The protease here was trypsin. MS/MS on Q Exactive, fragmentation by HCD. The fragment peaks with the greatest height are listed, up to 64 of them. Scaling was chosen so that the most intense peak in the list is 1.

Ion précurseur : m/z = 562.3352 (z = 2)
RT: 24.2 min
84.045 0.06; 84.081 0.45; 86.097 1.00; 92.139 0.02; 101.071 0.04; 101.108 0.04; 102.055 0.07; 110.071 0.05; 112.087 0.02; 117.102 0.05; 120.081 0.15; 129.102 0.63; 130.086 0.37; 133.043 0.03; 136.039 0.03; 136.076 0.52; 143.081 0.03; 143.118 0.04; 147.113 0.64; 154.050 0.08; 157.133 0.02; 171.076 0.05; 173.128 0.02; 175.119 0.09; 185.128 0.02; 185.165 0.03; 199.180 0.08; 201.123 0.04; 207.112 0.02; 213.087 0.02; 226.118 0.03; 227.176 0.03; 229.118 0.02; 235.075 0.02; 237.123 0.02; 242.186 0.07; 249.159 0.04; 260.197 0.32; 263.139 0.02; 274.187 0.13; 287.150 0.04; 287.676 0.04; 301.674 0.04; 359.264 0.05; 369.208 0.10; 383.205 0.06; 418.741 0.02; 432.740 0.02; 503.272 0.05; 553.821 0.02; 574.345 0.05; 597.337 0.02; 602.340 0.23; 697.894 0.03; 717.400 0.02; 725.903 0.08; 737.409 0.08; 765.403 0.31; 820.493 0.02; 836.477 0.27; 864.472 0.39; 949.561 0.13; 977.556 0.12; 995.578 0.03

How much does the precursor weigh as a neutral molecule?
Neutral mass: 1122.656 Da; formula: (m/z − 1.00728) × 2.

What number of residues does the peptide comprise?
It has 9 residues.

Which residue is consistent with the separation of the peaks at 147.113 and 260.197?
The spacing comes out at 113.084. That corresponds to leucine or isoleucine (L/I), residue mass 113.084.

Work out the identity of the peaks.
Q-NH3 immonium = 84.045, K-NH3 immonium = 84.081, L/I immonium = 86.097, Q immonium = 101.071, K immonium = 101.108, R-NH3 immonium = 112.087, F immonium = 120.081, y1-H2O = 129.102, y1-NH3 = 130.086, Y immonium = 136.076, y1 = 147.113, y2-H2O = 242.186, y2 = 260.197, int(VY) = 263.139, b2-NH3 = 287.150, b5 2+ = 301.674, y3 = 359.264, b6 2+ = 383.205, b7 2+ = 432.740, b4 = 503.272, p-NH3 2+ = 553.821, a5 = 574.345, b5 = 602.340, a6 = 737.409, b6 = 765.403, y7 = 820.493, a7 = 836.477, b7 = 864.472, a8 = 949.561, b8 = 977.556

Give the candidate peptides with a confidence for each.
FRAQVYVLK
Chance of being right: 99%

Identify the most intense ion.
The peak at m/z 86.097 comes from L/I immonium, that is, the immonium ion of leucine or isoleucine.

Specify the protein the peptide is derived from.
Elongation factor Tu (tuf, B5Y989, Coprothermobacter proteolyticus), residues 316 to 324.

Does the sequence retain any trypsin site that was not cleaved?
The count is 1, after R2.